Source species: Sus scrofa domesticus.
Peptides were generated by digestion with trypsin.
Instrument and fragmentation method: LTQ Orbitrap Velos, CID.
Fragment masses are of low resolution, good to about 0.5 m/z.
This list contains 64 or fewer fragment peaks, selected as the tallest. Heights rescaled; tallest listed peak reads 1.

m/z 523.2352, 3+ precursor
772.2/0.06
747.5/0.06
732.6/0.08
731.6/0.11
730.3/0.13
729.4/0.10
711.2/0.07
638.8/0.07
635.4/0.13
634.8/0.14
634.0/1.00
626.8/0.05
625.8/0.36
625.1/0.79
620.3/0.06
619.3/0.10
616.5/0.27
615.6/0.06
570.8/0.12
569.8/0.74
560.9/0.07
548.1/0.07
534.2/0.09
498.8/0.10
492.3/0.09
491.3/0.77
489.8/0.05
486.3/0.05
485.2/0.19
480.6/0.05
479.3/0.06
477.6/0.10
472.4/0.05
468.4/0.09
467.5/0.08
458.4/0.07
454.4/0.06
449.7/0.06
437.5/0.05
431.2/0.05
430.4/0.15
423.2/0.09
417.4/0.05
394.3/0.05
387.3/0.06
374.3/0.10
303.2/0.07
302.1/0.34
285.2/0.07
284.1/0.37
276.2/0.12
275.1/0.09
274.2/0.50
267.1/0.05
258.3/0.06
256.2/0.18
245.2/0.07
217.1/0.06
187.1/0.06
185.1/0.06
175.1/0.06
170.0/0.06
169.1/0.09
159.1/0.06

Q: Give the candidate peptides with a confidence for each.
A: DWQAAHSHDPFEK (prob. 0.99)

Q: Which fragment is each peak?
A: immonium W at 159.1, a2 at 274.2, y2 at 276.2, b2-H2O at 284.1, b2 at 302.1, y3 or y11^3 at 423.2, y7^2 or b3 at 430.4, b8^2 at 467.5, y12^3 at 485.2, y8^2 at 498.8, y9^2 at 534.2, y10^2 at 569.8, y11^2 at 634.0, y5 at 635.4

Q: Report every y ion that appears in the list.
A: y2, y5, y8, y9, y10, y11 and y12.

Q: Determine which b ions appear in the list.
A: b2 and b8.

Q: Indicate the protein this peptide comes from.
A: Amine oxidase (IL4I1, A0A8D0TQD1), residues 32 to 44.